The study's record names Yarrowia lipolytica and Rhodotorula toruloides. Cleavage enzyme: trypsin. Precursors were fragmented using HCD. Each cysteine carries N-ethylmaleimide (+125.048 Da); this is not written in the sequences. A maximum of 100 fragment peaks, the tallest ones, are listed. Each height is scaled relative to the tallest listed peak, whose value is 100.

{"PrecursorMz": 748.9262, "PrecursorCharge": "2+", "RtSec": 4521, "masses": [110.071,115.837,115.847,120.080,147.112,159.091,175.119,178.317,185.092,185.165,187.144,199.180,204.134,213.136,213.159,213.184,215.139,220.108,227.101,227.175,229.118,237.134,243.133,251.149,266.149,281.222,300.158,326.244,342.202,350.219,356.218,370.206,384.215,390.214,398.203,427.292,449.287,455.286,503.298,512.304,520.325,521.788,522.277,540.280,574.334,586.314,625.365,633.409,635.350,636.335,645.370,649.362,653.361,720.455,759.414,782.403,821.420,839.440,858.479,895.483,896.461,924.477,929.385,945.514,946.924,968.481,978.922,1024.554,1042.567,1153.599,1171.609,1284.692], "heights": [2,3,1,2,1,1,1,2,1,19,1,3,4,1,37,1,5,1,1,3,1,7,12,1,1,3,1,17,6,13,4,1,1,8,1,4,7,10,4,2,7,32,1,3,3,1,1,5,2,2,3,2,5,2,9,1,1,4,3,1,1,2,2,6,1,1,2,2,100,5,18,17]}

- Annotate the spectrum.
  y1	147.112
Imm-W	159.091
int(PS)	185.092
a2	185.165
int(LL-CO)	199.180
y2	204.134
b2	213.159
int(LE-CO)	215.139
int(EP)	227.101
int(LL)	227.175
int(LE)	243.133
b3	326.244
int(LLE)	356.218
int(NAAI)	370.206
y3	390.214
int(PSVN)	398.203
a4	427.292
b4	455.286
y4	503.298
y10++	521.788
int(PSVNAA)	540.280
y5	574.334
y11++	586.314
y6	645.370
y7	759.414
y8	858.479
y9	945.514
y10-H2O	1024.554
y10	1042.567
y11-H2O	1153.599
y11	1171.609
y12	1284.692

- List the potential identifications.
  VLLEPSVNAAIWGK
Estimated confidence: very high
Other contenders: none in contention

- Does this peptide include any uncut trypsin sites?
  Missed sites: 0.

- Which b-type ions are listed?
  b2, b3 and b4.

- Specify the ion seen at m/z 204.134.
  That's y2 at m/z 204.134, in other words the last 2 residues (GK), charge 1+.